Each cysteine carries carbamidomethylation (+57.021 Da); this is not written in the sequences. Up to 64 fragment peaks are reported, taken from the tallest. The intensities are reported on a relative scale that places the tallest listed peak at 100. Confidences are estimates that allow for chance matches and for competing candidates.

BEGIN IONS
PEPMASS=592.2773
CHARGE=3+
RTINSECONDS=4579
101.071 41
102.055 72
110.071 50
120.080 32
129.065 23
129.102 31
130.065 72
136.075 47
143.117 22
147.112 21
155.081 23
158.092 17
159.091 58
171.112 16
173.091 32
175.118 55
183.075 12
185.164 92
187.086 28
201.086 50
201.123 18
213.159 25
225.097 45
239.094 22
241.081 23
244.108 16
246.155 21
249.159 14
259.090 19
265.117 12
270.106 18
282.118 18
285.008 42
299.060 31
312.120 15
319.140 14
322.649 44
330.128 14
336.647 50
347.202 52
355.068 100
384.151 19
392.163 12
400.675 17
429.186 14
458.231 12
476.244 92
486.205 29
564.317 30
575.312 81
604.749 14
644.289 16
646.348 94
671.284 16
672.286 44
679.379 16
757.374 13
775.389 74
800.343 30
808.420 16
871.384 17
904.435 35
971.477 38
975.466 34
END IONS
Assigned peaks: 101.071 [imm(Q)]; 102.055 [imm(E)]; 110.071 [imm(H)]; 120.080 [imm(F)]; 143.117 [AV-CO internal]; 155.081 [TA-H2O internal]; 158.092 [y1-NH3]; 159.091 [imm(W)]; 171.112 [AV internal]; 173.091 [TA internal]; 175.118 [y1]; 183.075 [AE-H2O internal]; 201.086 [AE internal]; 225.097 [b2]; 241.081 [EE-H2O internal]; 244.108 [GW internal]; 246.155 [y2]; 259.090 [EE internal]; 282.118 [b3]; 312.120 [AEE-H2O internal]; 330.128 [AEE internal]; 336.647 [b6^2+]; 347.202 [y3]; 392.163 [b7-NH3^2+]; 400.675 [b7^2+]; 429.186 [b4]; 458.231 [y4-H2O]; 476.244 [y4]; 486.205 [b5]; 575.312 [y5]; 644.289 [a6]; 646.348 [y6]; 672.286 [b6]; 757.374 [y7-H2O]; 775.389 [y7]; 800.343 [b7]; 871.384 [b8]; 904.435 [y8]; 975.466 [y9]
ID: SHGFGWQAEEAVETAR
Probability: 0.99
Other contenders: none found
Modified residues: none; Theoretical neutral mass: 1773.8071 Da; Intensity explained: 63%; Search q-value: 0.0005; Stretches of unproven order: S1-H2

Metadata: Peptides were produced with trypsin as the protease. Recorded with HCD fragmentation (instrument: Q Exactive).